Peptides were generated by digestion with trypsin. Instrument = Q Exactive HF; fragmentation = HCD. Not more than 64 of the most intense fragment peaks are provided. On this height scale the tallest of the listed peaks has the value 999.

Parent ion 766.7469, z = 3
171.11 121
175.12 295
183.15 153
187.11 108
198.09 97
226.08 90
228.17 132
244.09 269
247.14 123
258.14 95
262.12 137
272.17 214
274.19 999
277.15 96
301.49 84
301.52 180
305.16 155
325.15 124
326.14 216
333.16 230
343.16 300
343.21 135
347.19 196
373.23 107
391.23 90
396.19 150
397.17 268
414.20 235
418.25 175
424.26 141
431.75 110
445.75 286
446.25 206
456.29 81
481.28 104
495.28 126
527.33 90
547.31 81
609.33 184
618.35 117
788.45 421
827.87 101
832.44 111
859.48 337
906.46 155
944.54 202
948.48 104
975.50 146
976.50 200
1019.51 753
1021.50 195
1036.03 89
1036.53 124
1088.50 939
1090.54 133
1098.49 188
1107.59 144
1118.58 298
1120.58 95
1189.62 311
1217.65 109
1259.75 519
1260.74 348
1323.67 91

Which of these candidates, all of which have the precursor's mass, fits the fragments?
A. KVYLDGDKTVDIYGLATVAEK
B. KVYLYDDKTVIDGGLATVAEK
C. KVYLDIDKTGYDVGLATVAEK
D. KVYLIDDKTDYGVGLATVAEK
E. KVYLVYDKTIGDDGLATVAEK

Answer: D (KVYLIDDKTDYGVGLATVAEK). The b and y ion matches total 8 for A, 8 for B, 9 for C, 11 for D and 8 for E.

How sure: near certain, 99%
Assigned peaks: 228.17 is b2; 258.14 is y2-H2O; 347.19 is y3; 373.23 is b3-H2O; 391.23 is b3; 446.25 is y4; 547.31 is y5; 618.35 is y6; 788.45 is y8; 832.44 is b15-NH3²⁺; 944.54 is y10; 1036.03 is y19²⁺; 1036.53 is y19²⁺ 13C; 1107.59 is y11; 1323.67 is y13